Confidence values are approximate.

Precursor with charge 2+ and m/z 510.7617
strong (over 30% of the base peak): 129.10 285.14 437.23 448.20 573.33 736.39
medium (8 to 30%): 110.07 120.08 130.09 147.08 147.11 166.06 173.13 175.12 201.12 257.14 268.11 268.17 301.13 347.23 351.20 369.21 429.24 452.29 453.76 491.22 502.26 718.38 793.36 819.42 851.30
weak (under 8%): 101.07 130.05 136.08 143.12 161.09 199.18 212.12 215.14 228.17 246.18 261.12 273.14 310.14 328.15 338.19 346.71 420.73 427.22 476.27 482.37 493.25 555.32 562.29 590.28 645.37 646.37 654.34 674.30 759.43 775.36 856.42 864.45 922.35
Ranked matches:
1. FHYPETVK [high, 99%]
Molecular formula: C49H69N11O13
Calculated mass: 1019.5076 Da
Bonds covered: 7 of 7
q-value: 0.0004
From protein: Acetolactate synthase (SAMN02745219_01101, A0A1M6E5D1)
Peptide ends: one end was not made by the enzyme
Assignments: y1+ 147.11, y2+ 246.18, y3+ 347.23, y4+ 476.27, y5+ 573.33, y6+ 736.39, y7++ 437.23, b2+ 285.14, b3+ 448.20, b5+ 674.30, y1-H2O+ 129.10, y1-NH3+ 130.09, y2-H2O+ 228.17, y5-H2O+ 555.32, y6-H2O+ 718.38, y7-NH3+ 856.42, a2+ 257.14, int TV-CO 173.13, int TV 201.12, int HY-CO 273.14, int HY 301.13, int PET-H2O 310.14, int PET 328.15, int YPET 491.22, Imm-H 110.07, Imm-F 120.08, Imm-Y 136.08

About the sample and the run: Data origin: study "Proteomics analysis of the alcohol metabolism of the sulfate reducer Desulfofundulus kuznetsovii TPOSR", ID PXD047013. In terms of species, the sample is from Desulfofundulus sp. TPOSR. Sample details: strain: TPOSR (DSM 110707); genome: GCF_011393055.1; material: cells; time: mid-exponential phase. Enzymatic digestion was performed using trypsin. Instrument = Orbitrap Exploris 480; fragmentation = HCD.